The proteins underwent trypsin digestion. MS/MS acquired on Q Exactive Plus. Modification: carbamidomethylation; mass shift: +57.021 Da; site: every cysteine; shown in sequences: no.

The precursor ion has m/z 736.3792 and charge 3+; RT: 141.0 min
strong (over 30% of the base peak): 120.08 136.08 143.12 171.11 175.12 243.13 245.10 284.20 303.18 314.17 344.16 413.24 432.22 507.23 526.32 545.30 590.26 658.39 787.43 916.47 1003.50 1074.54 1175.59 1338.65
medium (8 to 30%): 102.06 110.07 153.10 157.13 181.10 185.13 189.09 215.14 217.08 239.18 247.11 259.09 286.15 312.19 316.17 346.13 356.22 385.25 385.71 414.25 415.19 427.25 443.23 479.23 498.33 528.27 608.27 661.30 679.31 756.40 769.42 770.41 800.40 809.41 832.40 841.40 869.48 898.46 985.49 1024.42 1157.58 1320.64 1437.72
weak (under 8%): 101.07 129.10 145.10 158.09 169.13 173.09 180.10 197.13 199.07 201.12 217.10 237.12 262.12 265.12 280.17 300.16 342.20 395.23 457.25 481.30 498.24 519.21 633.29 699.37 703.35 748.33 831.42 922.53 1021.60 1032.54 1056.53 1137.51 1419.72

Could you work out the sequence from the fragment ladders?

With a charge of 3+, the precursor at m/z 736.3792 amounts to 2206.116 Da as a neutral molecule.

y series (read from the C-terminus; start 19.018, water plus a proton):
y1 175.12: +156.10 = R
y2 303.18: +128.06 = Q
y3 432.22: +129.04 = E
y4 545.30: +113.08 = L/I
y5 658.39: +113.09 = L/I
y6 787.43: +129.04 = E
y7 916.47: +129.04 = E
y8 1003.50: +87.03 = S
y9 1074.54: +71.04 = A
y10 1175.59: +101.05 = T
y11 1338.65: +163.06 = Y
y12 1437.72: +99.07 = V
From the last y ion up to MH+: 769.40 = an unassigned stretch

The b ladder begins at 1.007 (a proton) and is read from the N-terminus:
b2 171.11: +170.10 = a gap, perhaps A + V, or G + L/I
b3 284.20: +113.09 = L/I
b4 413.24: +129.04 = E
b5 526.32: +113.08 = L/I
b7 770.41: +244.09 = a gap, perhaps M(+15.99) + P
b8 869.48: +99.07 = V
b9 1032.54: +163.06 = Y

From these steps alone: [170.10 Da]LEL[244.09 Da]VYTASEELLEQR. I and L are not distinguished.

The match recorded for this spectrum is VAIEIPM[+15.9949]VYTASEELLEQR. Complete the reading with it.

VA weighs 170.106, for the gap of 170.10.
PM[+15.9949] weighs 244.088, for the gap of 244.09.
Total: 2206.119 Da calculated, 2206.116 Da from the precursor.

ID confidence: secure
Assignments: 101.07: imm. Q, 102.06: imm. E, 136.08: imm. Y, 143.12: a(2)+, 145.10: int(TA-CO), 153.10: b(2)-H2O+, 157.13: int(AI-CO), 158.09: y(1)-NH3+, 171.11: b(2)+, 173.09: int(TA), 175.12: y(1)+, 185.13: int(AI), 189.09: int(SE-CO), 199.07: int(SE-H2O), 215.14: int(IE-CO), 217.08: int(SE), 217.10: int(PM[+15.9949]-CO), 237.12: int(YT-CO), 243.13: int(IE), 245.10: int(PM[+15.9949]), 247.11: int(M[+15.9949]V), 259.09: int(EE), 265.12: int(YT), 284.20: b(3)+, 286.15: y(2)-NH3+, 303.18: y(2)+, 314.17: int(AIE), 344.16: int(PM[+15.9949]V), 356.22: int(IEI), 385.25: a(4)+, 385.71: y(6)-NH3++, 395.23: b(4)-H2O+, 413.24: b(4)+, 415.19: y(3)-NH3+, 427.25: int(AIEI), 432.22: y(3)+, 457.25: int(IPM[+15.9949]V), 498.33: a(5)+, 507.23: int(PM[+15.9949]VY), 526.32: b(5)+, 528.27: y(4)-NH3+, 545.30: y(4)+, 608.27: int(PM[+15.9949]VYT), 658.39: y(5)+, 679.31: int(PM[+15.9949]VYTA), 769.42: y(6)-H2O+, 770.41: b(7)+, 787.43: y(6)+, 809.41: y(14)-CH4SO++, 832.40: y(14)-H2O++, 841.40: y(14)++, 869.48: b(8)+, 898.46: y(7)-H2O+, 916.47: y(7)+, 985.49: y(8)-H2O+, 1003.50: y(8)+, 1032.54: b(9)+, 1056.53: y(9)-H2O+, 1074.54: y(9)+, 1157.58: y(10)-H2O+, 1175.59: y(10)+, 1320.64: y(11)-H2O+, 1338.65: y(11)+, 1419.72: y(12)-H2O+, 1437.72: y(12)+